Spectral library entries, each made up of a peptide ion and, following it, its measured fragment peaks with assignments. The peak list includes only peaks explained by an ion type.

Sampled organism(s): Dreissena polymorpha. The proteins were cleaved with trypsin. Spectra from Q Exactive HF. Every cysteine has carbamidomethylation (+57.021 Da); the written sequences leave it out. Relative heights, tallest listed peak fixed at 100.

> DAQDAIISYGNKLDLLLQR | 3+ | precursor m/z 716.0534
159.0762;100.0 [a2]
175.1192;69.6 [y1]
187.0701;57.7 [b2]
286.1537;46.9 [y2-NH3]
300.1552;39.0 [int(DAI)]
303.1762;18.8 [y2]
315.1307;59.0 [b3]
416.2598;15.4 [y3]
430.1518;32.8 [b4]
501.1948;17.5 [b5]
710.4072;61.1 [y12 2+]
710.9034;72.9 [y12 2+ 13C]
757.4619;82.8 [y6]
766.9495;57.5 [y13 2+]
823.4805;29.8 [y14 2+]
870.5413;88.5 [y7]
998.6404;33.0 [y8]
1169.7104;56.8 [y10]
1332.7661;37.3 [y11]
1419.8053;74.3 [y12]
Estimated probability: 99%

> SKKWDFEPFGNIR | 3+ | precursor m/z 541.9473
120.0810;68.8 [immonium F]
158.0921;2.5 [y1-NH3]
159.0921;15.4 [immonium W]
175.1189;26.9 [y1]
199.1078;2.4 [b2-NH3]
216.1346;9.0 [b2]
217.1340;15.6 [int(PF-CO)]
227.1018;2.7 [int(EP)]
245.1279;6.7 [int(PF)]
271.1758;2.2 [y2-NH3]
277.1169;2.6 [int(FE)]
302.1128;5.6 [int(WD)]
319.1418;2.5 [int(FGN)]
344.2319;2.0 [b3]
352.1984;18.2 [y6 2+]
396.7055;2.3 [b6 2+]
416.1942;7.1 [int(PFGN)]
430.2063;5.5 [int(KWD)]
459.2676;51.6 [y4]
530.3019;3.3 [b4]
589.3055;2.7 [y5-NH3]
606.3352;64.5 [y5]
645.3340;5.8 [b5]
686.3666;9.0 [y6-NH3]
703.3882;100.0 [y6]
814.4130;5.7 [y7-H2O]
832.4216;2.5 [y7]
921.4404;2.0 [b7]
Estimated probability: 99%

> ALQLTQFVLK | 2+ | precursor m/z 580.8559
84.0450;21.6 [immonium Q-NH3]
84.0812;17.2 [immonium K-NH3]
86.0969;100.0 [immonium L/I]
101.0713;41.3 [immonium Q]
120.0811;26.8 [immonium F]
129.1025;25.8 [y1-H2O]
130.0862;9.8 [y1-NH3]
147.1125;18.5 [y1]
157.1335;58.7 [a2]
185.1284;20.7 [b2]
214.1548;2.8 [int(LQ-CO)]
230.1137;8.2 [int(TQ)]
242.1502;7.3 [int(LQ)]
247.1433;2.7 [int(FV)]
260.1982;13.6 [y2]
276.1345;2.1 [int(QF)]
313.1859;12.8 [b3]
325.1861;2.6 [int(QLT-H2O)]
343.1978;2.5 [int(QLT)]
359.2674;5.6 [y3]
377.1817;7.0 [int(TQF)]
476.2528;3.4 [int(TQFV)]
479.7903;14.7 [y8-H2O 2+]
490.2638;3.8 [int(LTQF)]
506.3350;10.7 [y4]
617.3701;3.1 [y5-NH3]
634.3945;3.0 [y5]
735.4399;20.3 [y6]
848.5237;19.1 [y7]
959.5518;9.4 [y8-NH3]
976.5833;3.6 [y8]
Estimated probability: 99%

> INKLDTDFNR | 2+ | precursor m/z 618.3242
86.0969;69.7 [immonium L/I]
120.0809;100.0 [immonium F]
175.1188;18.7 [y1]
211.1072;2.8 [b2-NH3]
228.1345;6.7 [b2]
234.1237;5.7 [int(FN-CO)]
243.1437;11.6 [int(NK)]
262.1186;11.2 [int(FN)]
339.2024;8.2 [b3-NH3]
356.2276;5.6 [b3]
436.2289;21.4 [y3]
469.3132;6.6 [b4]
504.7582;9.1 [y8 2+]
553.2667;3.3 [y9-NH3 2+]
561.7795;5.8 [y9 2+]
652.3016;25.6 [y5]
767.3312;37.6 [y6]
880.4153;38.2 [y7]
1008.5086;10.6 [y8]
Estimated probability: 99%